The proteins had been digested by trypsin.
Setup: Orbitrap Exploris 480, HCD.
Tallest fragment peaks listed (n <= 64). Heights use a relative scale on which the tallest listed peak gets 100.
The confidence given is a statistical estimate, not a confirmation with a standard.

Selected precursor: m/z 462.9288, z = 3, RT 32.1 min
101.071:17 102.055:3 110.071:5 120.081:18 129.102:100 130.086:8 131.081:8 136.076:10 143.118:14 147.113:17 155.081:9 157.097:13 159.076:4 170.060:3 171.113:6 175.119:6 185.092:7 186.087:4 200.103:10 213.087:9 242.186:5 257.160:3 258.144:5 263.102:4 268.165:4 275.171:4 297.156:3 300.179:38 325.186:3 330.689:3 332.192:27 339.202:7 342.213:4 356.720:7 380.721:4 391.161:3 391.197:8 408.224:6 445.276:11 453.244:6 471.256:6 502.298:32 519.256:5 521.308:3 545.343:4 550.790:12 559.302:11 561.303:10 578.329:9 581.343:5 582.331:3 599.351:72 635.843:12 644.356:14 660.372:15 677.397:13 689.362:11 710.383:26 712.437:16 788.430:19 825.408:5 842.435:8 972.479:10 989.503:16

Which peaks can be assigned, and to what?
101.071 Imm-Q; 120.081 Imm-F; 129.102 a2; 130.086 y1-NH3; 143.118 internal GI-CO; 147.113 y1; 155.081 internal PG; 157.097 b2; 171.113 internal GI; 186.087 internal GQ; 242.186 a3; 257.160 y2-H2O; 258.144 y2-NH3; 263.102 internal FD; 268.165 internal PGI; 275.171 y2; 300.179 y6^2; 325.186 internal PGIG; 330.689 b6^2; 332.192 y3; 391.161 internal FDQ; 391.197 internal KFD; 445.276 y4; 453.244 internal PGIGQ; 502.298 y5; 519.256 internal KFDQ; 545.343 b5; 550.790 y10-NH3^2; 559.302 y10^2; 599.351 y6; 635.843 y12-NH3^2; 644.356 y12^2; 660.372 b6; 710.383 y7-NH3; 788.430 b7; 825.408 y8-NH3; 842.435 y8; 972.479 y9-NH3; 989.503 y9

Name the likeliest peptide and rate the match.
VGIKFDQPGIGQK
Confidence in the match: secure

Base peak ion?
That peak, m/z 129.102, is a2: the first 2 residues (VG), charge 1+, minus CO.